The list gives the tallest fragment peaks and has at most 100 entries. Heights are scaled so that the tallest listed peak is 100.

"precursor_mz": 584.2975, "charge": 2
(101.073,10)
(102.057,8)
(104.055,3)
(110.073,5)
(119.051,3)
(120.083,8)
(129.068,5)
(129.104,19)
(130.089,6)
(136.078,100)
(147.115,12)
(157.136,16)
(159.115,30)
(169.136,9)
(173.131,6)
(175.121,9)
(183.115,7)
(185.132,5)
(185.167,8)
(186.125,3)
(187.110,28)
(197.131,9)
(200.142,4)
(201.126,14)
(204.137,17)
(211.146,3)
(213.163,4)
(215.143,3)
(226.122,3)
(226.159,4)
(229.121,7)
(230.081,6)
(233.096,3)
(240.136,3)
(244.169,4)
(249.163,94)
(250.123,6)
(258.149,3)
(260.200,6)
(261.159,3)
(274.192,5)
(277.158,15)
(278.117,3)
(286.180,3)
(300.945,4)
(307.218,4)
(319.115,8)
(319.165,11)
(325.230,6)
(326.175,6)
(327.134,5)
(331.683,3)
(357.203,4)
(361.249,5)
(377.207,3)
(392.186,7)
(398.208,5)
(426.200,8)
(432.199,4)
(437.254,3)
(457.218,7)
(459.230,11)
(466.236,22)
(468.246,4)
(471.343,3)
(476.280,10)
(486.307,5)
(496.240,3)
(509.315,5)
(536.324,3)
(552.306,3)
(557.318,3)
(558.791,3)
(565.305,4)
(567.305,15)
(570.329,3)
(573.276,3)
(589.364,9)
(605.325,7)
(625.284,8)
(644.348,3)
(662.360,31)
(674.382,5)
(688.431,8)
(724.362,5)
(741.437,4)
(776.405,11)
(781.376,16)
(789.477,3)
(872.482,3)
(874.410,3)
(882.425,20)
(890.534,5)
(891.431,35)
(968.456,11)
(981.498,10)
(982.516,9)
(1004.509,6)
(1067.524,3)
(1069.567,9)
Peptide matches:
  YIDNPVFDGK 0.99
Modified residues: none
Monoisotopic mass: 1166.5608 Da
Precursor mass error: +16.8 ppm
Cleavages seen: 9 of 9
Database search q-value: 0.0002
Neutral mass: 1166.580 Da
Order taken from the database: none
Peak annotations: imm(F) (120.08), y1-H2O+ (129.10), y1-NH3+ (130.09), imm(Y) (136.08), y1+ (147.12), internal PV-CO (169.14), y2-H2O+ (186.13), y2-NH3+ (187.11), internal PV (197.13), internal ID-CO (201.13), y2+ (204.14), internal ID (229.12), internal DN (230.08), a2+ (249.16), b2+ (277.16), y3+ (319.17), internal DNP (327.13), y6++ (331.68), b3+ (392.19), internal PVFD (459.23), y4+ (466.24), y5+ (565.31), y6-H2O+ (644.35), y6+ (662.36), y7+ (776.41), y8-NH3+ (874.41), y8+ (891.43), y9+ (1004.51)

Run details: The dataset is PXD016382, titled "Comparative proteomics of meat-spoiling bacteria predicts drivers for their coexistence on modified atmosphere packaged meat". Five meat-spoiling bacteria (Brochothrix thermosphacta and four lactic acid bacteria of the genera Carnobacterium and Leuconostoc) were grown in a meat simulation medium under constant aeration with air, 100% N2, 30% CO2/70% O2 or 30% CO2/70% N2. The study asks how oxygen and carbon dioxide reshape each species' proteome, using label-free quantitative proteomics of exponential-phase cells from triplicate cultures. Conditions of this sample: material: bacterial cells; medium: meat simulation medium; time: exponential growth phase. Peptides were generated by digestion with trypsin. Note that the data were acquired on Q Exactive HF-X with HCD fragmentation.